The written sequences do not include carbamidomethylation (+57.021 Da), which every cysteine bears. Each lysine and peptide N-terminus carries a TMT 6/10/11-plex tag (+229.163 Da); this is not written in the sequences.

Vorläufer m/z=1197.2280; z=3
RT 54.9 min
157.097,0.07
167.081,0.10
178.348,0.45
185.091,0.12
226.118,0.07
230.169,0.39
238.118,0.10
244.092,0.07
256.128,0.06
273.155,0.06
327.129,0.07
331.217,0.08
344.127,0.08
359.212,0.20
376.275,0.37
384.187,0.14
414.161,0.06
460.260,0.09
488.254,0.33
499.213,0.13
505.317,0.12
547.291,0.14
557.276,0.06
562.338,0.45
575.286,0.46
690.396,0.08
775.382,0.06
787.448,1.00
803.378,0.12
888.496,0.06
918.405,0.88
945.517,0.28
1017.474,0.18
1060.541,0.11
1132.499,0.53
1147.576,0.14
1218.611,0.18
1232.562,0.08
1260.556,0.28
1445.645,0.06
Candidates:
- EESPMDVDQPSPSAQDTQSIASDGTPQGEK [secure]
Modified residues: only the fixed ones | Molecular formula: C142[13C]8H239N37[15N]2O60S | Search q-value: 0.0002 | Source protein: E3 ubiquitin-protein ligase HUWE1 (HUWE1, Q7Z6Z7) | Protein's organism: Homo sapiens | Measured neutral mass: 3588.662 Da
Annotation: 376.275 (y(1) +K) | 505.317 (y(2) +E) | 562.338 (y(3) +G) | 690.396 (y(4) +Q) | 787.448 (y(5) +P) | 888.496 (y(6) +T) | 945.517 (y(7) +G) | 1060.541 (y(8) +D) | 1147.576 (y(9) +S) | 1218.611 (y(10) +A) | 359.212 (b(1) +E) | 488.254 (b(2) +E) | 575.286 (b(3) +S) | 803.378 (b(5) +PM) | 918.405 (b(6) +D) | 1017.474 (b(7) +V) | 1132.499 (b(8) +D) | 1260.556 (b(9) +Q) | 557.276 (b(3)-H2O) | 331.217 (a(1)) | 460.260 (a(2)) | 547.291 (a(3)) | 775.382 (a(5)) | 1232.562 (a(9)) | 157.097 (int SP-CO) | 167.081 (int SP-H2O) | 185.091 (int SP) | 226.118 (int QP) | 238.118 (int PSA-H2O) | 244.092 (int DQ) | 256.128 (int PSA) | 344.127 (int PMD) | 384.187 (int PSAQ) | 499.213 (int PSAQD) | 230.169 (intact tag)

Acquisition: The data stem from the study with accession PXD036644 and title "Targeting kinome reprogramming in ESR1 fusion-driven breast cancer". Species listed for the study: Homo sapiens and Mus musculus. Conditions of this sample: material: patient-derived xenograft tumor; clinical group: ER-positive breast cancer; fraction: 04. Protein cleavage by trypsin. Instrument: LTQ Orbitrap (fragmentation by HCD).